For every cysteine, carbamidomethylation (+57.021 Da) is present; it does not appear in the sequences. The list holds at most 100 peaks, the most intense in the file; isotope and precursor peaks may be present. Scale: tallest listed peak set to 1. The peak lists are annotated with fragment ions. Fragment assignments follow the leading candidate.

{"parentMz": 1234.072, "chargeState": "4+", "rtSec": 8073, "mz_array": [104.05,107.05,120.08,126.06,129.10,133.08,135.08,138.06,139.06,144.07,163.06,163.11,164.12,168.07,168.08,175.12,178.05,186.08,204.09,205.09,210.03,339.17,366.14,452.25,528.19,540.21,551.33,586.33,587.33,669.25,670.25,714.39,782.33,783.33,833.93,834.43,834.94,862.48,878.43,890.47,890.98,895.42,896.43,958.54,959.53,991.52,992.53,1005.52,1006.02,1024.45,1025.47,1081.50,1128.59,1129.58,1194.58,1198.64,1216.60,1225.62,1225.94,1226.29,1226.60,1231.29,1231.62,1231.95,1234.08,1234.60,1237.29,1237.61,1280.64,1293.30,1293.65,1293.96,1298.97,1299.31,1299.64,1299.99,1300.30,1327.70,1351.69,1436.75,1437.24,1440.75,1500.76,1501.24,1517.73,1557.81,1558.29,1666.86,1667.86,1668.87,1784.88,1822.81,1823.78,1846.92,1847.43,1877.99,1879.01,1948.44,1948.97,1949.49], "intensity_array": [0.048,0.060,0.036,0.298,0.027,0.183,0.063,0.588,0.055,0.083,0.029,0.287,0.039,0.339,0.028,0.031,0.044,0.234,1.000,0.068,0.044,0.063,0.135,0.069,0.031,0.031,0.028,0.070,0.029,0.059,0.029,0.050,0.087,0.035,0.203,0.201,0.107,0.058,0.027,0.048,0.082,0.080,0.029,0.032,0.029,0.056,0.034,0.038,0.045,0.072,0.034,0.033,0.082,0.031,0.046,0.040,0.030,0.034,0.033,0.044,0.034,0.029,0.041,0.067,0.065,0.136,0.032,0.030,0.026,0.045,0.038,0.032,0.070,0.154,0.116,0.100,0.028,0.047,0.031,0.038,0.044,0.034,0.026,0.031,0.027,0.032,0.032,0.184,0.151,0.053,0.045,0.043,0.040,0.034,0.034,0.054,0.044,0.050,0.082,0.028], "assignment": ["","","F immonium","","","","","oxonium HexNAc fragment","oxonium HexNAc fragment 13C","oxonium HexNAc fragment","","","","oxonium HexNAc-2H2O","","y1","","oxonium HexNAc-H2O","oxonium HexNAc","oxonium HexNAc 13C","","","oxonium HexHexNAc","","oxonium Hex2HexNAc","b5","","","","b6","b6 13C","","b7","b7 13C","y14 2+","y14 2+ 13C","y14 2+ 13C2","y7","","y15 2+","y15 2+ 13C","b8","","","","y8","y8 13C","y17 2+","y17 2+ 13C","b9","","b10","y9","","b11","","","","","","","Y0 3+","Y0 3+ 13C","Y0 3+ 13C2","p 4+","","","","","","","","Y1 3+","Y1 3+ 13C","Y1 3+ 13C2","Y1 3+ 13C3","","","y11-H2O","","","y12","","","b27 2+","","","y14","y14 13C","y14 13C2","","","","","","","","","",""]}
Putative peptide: ADTHDEILEGLNFNLTEIPEAQIHEGFQELLR carrying about 1241 Da of N-glycan of unsettled composition, very likely, 90%
Neutral mass: 4932.259 Da

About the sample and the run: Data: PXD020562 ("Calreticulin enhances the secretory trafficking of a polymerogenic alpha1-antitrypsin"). Taxon: Homo sapiens. Sample details: strain: Huh7.5; material: hepatoma cells; treatment: transfected with eYFP-ATZ; extract: GFP-Trap pull-down of eYFP-ATZ. The proteins were cleaved with trypsin. Fragmented using HCD.